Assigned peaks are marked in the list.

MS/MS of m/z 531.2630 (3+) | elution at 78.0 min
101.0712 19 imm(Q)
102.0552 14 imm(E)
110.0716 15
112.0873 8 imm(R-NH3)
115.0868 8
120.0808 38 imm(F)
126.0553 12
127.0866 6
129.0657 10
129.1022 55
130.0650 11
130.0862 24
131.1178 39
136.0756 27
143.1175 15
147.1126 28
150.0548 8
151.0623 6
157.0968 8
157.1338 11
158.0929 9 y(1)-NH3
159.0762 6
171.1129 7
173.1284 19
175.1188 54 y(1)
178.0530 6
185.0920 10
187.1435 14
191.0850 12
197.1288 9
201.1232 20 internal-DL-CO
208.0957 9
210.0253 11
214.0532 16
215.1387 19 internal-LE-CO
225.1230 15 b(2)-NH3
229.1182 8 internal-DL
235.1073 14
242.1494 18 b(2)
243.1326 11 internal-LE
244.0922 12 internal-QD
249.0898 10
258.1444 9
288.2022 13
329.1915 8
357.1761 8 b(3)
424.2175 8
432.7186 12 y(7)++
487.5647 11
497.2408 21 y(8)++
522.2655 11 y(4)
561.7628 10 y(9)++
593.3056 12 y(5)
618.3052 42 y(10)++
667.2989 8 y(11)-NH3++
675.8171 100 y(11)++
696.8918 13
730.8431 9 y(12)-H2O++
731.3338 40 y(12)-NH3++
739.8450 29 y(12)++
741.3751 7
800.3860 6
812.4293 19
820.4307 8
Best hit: LQDLEERDAFAER 0.99
Modified residues: none
Theoretical neutral mass: 1590.7638 Da
From protein: Pre-mRNA-splicing factor ATP-dependent RNA helicase DHX16 (DHX16, O60231)
Position in protein: 172-184
Taxon: Homo sapiens

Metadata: Organism(s): Homo sapiens. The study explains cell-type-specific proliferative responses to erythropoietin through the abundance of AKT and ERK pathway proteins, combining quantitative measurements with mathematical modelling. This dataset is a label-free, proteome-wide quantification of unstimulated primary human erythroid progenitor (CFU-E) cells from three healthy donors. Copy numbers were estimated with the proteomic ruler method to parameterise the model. Conditions of this sample: strain: primary erythroid progenitor (CFU-E) cells; material: whole cell lysate; clinical group: healthy donor; treatment: unstimulated, growth factor deprived; method: label-free LC-MS/MS, Q Exactive. Proteins were subjected to digestion with trypsin. Ions fragmented via HCD.